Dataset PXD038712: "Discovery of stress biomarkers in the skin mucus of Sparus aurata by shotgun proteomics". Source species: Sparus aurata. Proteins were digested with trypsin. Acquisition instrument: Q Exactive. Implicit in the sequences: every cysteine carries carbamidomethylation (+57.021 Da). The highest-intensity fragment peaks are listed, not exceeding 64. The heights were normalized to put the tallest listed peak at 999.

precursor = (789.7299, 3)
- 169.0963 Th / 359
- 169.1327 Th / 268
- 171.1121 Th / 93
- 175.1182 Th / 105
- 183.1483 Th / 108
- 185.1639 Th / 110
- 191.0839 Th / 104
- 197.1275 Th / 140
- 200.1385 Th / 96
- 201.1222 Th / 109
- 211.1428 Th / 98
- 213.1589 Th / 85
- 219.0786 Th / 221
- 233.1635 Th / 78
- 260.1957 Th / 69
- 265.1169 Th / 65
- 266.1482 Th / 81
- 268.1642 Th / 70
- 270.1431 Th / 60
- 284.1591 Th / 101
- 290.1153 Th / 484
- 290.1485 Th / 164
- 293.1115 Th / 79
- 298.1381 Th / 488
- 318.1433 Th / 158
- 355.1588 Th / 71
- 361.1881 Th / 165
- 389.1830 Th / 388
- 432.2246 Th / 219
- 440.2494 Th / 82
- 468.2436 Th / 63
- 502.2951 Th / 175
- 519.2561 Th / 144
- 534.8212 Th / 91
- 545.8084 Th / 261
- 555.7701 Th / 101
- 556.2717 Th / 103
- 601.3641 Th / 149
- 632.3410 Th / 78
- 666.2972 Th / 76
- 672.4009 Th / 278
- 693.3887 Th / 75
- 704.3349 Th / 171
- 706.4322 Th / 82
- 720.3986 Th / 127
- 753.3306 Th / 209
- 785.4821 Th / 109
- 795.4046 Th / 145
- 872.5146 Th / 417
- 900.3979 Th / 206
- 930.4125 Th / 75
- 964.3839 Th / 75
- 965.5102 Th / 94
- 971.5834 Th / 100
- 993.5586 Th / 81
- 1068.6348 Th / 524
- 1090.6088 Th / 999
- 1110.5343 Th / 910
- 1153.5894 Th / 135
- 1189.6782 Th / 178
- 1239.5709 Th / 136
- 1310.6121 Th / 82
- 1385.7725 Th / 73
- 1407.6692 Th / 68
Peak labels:
260.1957,y(2)
265.1169,a(2)
266.1482,int(PVS-18)
284.1591,int(PVS)
293.1115,b(2)
318.1433,int(PGY)
502.2951,y(5)
534.8212,y(11)(2+)
601.3641,y(6)
672.4009,y(7)
693.3887,y(14)(2+)
785.4821,y(8)
872.5146,y(9)
964.3839,b(9)-18
971.5834,y(10)
1068.6348,y(11)
1385.7725,y(14)
Putative peptide: YEDESASSLPGYPVSIAVGNAIK
Confidence: 0.90
Molecular formula: C105H163N25O37 | Mass error: +1.6 ppm | Source protein: Nuclear cap binding protein subunit 1 (NCBP1, A0A671UH97) | Residues: 487-509 | Taxon: Sparus aurata | Measured neutral mass: 2366.168 Da
Further peaks fit a co-eluting peptide: GIPAEPLFSSFCPR (2+, m/z 789.39): b(2) 171.1121, y(1) 175.1182, b(3) 268.1642, b(5) 468.2436, y(5) 666.2972, y(6) 753.3306, y(7) 900.3979, y(9) 1110.5343, y(10) 1239.5709, y(11) 1310.6121, y(12) 1407.6692